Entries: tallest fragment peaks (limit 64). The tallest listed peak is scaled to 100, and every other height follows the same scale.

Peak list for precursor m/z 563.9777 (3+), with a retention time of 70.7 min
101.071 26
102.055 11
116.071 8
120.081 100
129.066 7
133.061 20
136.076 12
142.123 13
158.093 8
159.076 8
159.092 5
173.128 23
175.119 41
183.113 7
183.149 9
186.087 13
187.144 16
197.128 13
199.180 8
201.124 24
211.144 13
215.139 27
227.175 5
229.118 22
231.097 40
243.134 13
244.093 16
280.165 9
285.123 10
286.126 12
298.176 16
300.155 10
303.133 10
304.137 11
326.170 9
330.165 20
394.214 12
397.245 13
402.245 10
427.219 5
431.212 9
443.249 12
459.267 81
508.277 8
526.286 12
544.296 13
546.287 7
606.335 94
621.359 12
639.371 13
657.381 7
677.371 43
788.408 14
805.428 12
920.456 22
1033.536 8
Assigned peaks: immonium F at 120.081, y5 at 606.335, y4 at 459.267, y6 at 677.371, y1 at 175.119, b2 at 215.139, immonium Q at 101.071, int TV at 201.124, int TV-CO at 173.128, int VE at 229.118, y8 at 920.456, int TVE at 330.165, a2 at 187.144, int DQ at 244.093, b3-H2O at 298.176, y7-NH3 at 788.408, int EI at 243.134, b2-H2O at 197.128, b4-H2O at 397.245, b5 at 544.296, b6-H2O at 639.371, int GQ at 186.087, y7 at 805.428, int TVEI at 443.249, b5-H2O at 526.286, immonium E at 102.055, y3 at 402.245, int TTVE at 431.212, y9 at 1033.536, int II-CO at 199.180, y1-NH3 at 158.093, int TV-H2O at 183.113, b6 at 657.381, int II at 227.175
Ranking:
1. LTTVEIIDQAFGQVR	99%
Modified residues: none | Elemental formula: C75H124N20O24 | Calculated mass: 1688.9097 Da | Precursor mass error: +0.9 ppm | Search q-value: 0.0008 | Protein match: DRTGG domain-containing protein (Synpcc7942_0863, Q31PX6) | Location: 343-357 | Neutral mass: 1688.911 Da | Peptide ends: one end was not made by the enzyme

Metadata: The sample was sourced from Synechococcus elongatus PCC 7942 = FACHB-805. Recorded for this sample: strain: PCC 7942; material: isolated thylakoid membranes; genotype: wild type; medium: BG11; treatment: growth light (40 µmol photons m-2 s-1); time: 14 days. Proteolysis: trypsin. Spectra were acquired on Q Exactive.